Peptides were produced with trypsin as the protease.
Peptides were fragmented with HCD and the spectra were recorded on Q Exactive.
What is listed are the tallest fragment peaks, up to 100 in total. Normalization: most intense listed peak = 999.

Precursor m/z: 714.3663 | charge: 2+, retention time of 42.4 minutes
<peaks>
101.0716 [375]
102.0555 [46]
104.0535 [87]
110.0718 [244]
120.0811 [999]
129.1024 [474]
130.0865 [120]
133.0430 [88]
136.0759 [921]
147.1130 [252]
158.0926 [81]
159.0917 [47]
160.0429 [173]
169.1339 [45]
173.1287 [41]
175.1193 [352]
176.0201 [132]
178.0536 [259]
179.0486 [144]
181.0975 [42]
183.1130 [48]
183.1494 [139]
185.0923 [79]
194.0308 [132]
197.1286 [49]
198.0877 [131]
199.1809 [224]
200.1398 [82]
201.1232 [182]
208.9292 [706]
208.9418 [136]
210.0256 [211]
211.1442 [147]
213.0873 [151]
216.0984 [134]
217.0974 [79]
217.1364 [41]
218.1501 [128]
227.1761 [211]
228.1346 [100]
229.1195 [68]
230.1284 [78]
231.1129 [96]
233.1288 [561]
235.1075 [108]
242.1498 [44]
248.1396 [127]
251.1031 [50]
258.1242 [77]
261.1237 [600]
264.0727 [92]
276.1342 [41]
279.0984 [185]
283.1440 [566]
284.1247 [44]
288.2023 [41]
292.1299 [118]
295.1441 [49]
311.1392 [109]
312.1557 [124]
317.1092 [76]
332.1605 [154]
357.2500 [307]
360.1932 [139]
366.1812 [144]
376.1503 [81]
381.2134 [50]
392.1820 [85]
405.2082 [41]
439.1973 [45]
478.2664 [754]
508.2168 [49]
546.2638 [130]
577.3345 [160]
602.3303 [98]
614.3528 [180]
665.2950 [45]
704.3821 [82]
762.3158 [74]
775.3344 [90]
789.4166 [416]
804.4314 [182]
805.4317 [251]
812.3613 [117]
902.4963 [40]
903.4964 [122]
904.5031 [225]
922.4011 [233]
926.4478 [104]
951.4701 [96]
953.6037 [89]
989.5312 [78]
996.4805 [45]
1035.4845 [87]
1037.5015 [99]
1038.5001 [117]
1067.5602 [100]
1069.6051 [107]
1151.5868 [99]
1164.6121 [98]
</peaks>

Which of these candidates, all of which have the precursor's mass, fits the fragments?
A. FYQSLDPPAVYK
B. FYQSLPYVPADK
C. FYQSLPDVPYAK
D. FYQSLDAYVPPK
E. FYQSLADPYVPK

The answer is C, FYQSLPDVPYAK. b and y ion matches: 7 for A, 6 for B, 10 for C, 6 for D and 6 for E.

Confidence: 99%
Fragment ions: imm Q at 101.0716; imm F at 120.0811; y1-H2O at 129.1024; y1-NH3 at 130.0865; imm Y at 136.0759; y1 at 147.1130; y2-H2O at 200.1398; y2-NH3 at 201.1232; y2 at 218.1501; a2 at 283.1440; b2 at 311.1392; PDV internal at 312.1557; PYA internal at 332.1605; VPY internal at 360.1932; y3 at 381.2134; b3 at 439.1973; y4 at 478.2664; b4-H2O at 508.2168; y5 at 577.3345; y7 at 789.4166; y8 at 902.4963; y9 at 989.5312